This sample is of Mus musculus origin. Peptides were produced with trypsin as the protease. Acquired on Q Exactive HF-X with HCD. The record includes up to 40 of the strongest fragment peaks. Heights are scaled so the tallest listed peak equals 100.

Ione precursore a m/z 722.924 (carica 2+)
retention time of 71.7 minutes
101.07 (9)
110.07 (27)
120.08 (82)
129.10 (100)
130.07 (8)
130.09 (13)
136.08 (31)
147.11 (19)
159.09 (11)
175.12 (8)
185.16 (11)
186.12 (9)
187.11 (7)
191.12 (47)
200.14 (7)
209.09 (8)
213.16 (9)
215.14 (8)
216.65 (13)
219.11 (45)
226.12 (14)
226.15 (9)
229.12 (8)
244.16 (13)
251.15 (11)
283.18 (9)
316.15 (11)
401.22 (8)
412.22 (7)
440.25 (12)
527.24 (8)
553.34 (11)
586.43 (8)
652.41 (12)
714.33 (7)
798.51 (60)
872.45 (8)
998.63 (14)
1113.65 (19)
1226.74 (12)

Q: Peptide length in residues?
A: 13 residues in total.

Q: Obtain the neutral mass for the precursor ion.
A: The calculation (m/z − 1.00728) × 2 returns 1443.833 Da.

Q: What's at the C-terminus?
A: Lysine, symbol K.

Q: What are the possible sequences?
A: AFLDSLPDVKIVK
Confidence in the match: 0.99

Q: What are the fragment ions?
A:
120.08,imm(F)
129.10,y1-H2O
130.09,y1-NH3
147.11,y1
185.16,internal-IV-CO
191.12,a2
213.16,internal-IV
219.11,b2
229.12,internal-LD
316.15,internal-LDS
440.25,internal-PDVK
553.34,internal-PDVKI
586.43,y5
652.41,internal-PDVKIV
798.51,y7
998.63,y9
1113.65,y10
1226.74,y11

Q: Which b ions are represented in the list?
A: b2.

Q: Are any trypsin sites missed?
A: 1, on the C-terminal side of K10.

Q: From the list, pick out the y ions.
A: y1, y5, y7, y9, y10 and y11.